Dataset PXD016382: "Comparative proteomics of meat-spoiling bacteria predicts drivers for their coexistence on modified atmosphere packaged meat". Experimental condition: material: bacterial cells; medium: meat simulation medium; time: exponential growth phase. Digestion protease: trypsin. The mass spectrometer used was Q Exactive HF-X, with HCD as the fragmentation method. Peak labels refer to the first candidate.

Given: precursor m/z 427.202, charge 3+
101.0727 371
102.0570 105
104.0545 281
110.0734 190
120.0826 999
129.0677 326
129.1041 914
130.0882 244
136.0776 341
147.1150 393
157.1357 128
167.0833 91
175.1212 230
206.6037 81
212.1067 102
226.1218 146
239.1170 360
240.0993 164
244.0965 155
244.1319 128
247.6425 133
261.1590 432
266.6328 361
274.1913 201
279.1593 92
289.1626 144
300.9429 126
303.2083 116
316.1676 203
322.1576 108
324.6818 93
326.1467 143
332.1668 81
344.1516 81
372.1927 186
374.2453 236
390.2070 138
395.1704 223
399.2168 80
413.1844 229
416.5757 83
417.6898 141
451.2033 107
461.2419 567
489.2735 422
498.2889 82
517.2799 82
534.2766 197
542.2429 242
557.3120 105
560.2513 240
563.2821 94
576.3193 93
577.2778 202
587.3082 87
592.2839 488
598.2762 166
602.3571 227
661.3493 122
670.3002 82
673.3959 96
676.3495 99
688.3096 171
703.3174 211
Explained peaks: {"101.0727": "Imm-Q", "102.0570": "Imm-E", "104.0545": "Imm-M", "110.0734": "Imm-H", "120.0826": "Imm-F", "129.1041": "y1-H2O", "130.0882": "y1-NH3", "147.1150": "y1", "239.1170": "b2", "244.0965": "int. EN", "244.1319": "y2-NH3", "261.1590": "y2", "326.1467": "b3", "372.1927": "y3-H2O", "390.2070": "y3", "395.1704": "b4-H2O", "413.1844": "b4", "461.2419": "y4", "542.2429": "b5-H2O", "560.2513": "b5", "592.2839": "y5", "670.3002": "b6-H2O", "688.3096": "b6", "703.3174": "y6-NH3"}
Top hit: THSSFQMAENK [0.99]
Elemental formula: C53H82N16O19S
Bonds covered: 9 of 10
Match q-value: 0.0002
Residues whose order the peaks leave open: T1-H2